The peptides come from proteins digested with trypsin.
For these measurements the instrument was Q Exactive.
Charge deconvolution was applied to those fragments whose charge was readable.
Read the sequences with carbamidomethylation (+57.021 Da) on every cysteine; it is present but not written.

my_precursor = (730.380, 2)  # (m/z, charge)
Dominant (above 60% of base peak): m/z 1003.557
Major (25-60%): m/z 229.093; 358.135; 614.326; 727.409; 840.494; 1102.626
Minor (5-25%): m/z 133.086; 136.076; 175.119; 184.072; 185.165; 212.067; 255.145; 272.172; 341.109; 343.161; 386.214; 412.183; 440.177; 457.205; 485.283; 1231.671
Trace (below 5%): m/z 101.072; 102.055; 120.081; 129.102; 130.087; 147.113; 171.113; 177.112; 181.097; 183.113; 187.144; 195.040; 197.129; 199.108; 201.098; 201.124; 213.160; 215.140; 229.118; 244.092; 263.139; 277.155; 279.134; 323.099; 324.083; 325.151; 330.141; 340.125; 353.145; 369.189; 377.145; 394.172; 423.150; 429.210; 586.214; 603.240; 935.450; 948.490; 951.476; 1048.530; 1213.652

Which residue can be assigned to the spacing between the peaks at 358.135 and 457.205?
The interval measures 99.070 and matches valine (V), residue mass 99.068.

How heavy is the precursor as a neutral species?
A neutral mass of 1458.745 Da follows from (m/z − 1.00728) × 2.

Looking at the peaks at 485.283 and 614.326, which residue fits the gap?
A difference of 129.043 is observed; it matches glutamate (E), residue mass 129.043.

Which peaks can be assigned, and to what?
175.119 is y(1); 272.172 is y(2); 386.214 is y(3); 485.283 is y(4); 614.326 is y(5); 727.409 is y(6); 840.494 is y(7); 1003.557 is y(8); 1102.626 is y(9); 1231.671 is y(10); 229.093 is b(2); 358.135 is b(3); 457.205 is b(4); 255.145 is y(2)-17; 369.189 is y(3)-17; 1213.652 is y(10)-18; 212.067 is b(2)-17; 340.125 is b(3)-18; 341.109 is b(3)-17; 440.177 is b(4)-17; 603.240 is b(5)-17; 201.098 is a(2); 330.141 is a(3); 429.210 is a(4); 201.124 is int EV-28; 229.118 is int EV; 244.092 is int NE; 263.139 is int VY; 277.155 is int YL; 325.151 is int NEV-18; 343.161 is int NEV; 102.055 is Imm-E; 136.076 is Imm-Y

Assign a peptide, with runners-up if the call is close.
* NNEVYLIEVNPR (0.99)

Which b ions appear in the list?
b2, b3 and b4.

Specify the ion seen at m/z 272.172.
m/z 272.172, ion y(2), the last 2 residues (PR), charge 1+.

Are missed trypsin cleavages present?
None present.

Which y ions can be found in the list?
y1, y2, y3, y4, y5, y6, y7, y8, y9 and y10.